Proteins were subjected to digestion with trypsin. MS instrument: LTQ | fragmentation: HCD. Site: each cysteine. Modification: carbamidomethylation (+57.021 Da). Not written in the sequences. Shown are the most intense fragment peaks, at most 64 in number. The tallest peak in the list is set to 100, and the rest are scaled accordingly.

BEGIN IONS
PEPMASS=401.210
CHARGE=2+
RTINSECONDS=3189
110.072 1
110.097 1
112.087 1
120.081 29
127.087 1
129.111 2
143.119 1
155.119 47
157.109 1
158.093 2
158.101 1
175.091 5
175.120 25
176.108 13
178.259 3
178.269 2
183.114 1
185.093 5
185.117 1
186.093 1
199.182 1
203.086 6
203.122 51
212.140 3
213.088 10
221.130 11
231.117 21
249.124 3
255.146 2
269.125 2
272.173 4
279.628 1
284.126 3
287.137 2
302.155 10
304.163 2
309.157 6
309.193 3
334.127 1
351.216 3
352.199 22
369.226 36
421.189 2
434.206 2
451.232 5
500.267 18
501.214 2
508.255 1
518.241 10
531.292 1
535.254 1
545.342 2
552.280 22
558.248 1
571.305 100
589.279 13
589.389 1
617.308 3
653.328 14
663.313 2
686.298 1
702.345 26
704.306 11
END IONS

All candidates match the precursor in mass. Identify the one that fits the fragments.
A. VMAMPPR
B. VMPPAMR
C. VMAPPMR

Select A (VMAMPPR). The b and y ions that match come to 8 for A, 4 for B and 6 for C.

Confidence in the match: almost certain, 99%
Ions assigned: imm R-NH3 at 112.087 | y1-H2O at 157.109 | y1-NH3 at 158.093 | internal MA-CO at 175.091 | y1 at 175.120 | internal MA at 203.086 | a2 at 203.122 | b2 at 231.117 | y2-NH3 at 255.146 | y2 at 272.173 | b3 at 302.155 | internal MAM at 334.127 | y3-H2O at 351.216 | y3-NH3 at 352.199 | y3 at 369.226 | y4 at 500.267 | y5 at 571.305 | y6 at 702.345